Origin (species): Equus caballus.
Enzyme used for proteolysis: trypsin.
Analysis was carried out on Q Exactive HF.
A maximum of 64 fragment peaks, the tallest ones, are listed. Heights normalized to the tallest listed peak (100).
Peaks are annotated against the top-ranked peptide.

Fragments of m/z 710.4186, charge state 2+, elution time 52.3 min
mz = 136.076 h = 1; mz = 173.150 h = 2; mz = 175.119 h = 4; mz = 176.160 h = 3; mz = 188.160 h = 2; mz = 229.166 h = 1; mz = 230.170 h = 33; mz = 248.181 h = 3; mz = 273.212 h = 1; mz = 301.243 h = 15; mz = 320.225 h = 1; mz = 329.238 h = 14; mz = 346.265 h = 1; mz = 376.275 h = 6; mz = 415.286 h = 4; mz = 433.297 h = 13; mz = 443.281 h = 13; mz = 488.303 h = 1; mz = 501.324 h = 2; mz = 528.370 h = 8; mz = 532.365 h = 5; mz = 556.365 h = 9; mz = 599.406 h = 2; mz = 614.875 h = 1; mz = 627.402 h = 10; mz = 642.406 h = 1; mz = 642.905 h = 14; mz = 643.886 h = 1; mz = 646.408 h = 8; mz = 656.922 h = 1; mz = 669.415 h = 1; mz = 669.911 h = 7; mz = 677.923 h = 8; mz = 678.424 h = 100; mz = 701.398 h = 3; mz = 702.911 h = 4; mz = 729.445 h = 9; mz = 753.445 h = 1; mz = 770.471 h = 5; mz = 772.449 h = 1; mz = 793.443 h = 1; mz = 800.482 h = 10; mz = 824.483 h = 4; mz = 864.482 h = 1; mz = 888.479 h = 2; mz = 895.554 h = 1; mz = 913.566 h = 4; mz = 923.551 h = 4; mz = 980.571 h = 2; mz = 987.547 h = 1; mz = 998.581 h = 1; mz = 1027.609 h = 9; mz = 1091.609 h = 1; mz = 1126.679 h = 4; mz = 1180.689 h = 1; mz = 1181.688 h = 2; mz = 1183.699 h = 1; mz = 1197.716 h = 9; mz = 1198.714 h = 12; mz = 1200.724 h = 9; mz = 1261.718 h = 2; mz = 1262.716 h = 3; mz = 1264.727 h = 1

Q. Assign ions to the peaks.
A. [(376.275, "y1 +K(tmt)"), (433.297, "y2 +G"), (532.365, "y3 +V"), (646.408, "y4 +N"), (793.443, "y5 +M(ox)"), (864.482, "y6 +A"), (1091.609, "y8 +NL"), (329.238, "b1 +(tmt)-V"), (443.281, "b2 +N"), (556.365, "b3 +L"), (627.402, "b4 +A"), (888.479, "b6 +M(ox)N"), (987.547, "b7 +V"), (729.445, "y5-CH4SO"), (800.482, "y6-CH4SO"), (913.566, "y7-CH4SO"), (1027.609, "y8-CH4SO"), (824.483, "b6-CH4SO"), (923.551, "b7-CH4SO"), (980.571, "b8-CH4SO"), (301.243, "a1"), (415.286, "a2"), (528.370, "a3"), (599.406, "a4"), (678.424, "prec-CH4SO++"), (230.170, "intact tag")]

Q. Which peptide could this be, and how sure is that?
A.
  (tmt)-VNLAM(ox)NVGK(tmt) (99%)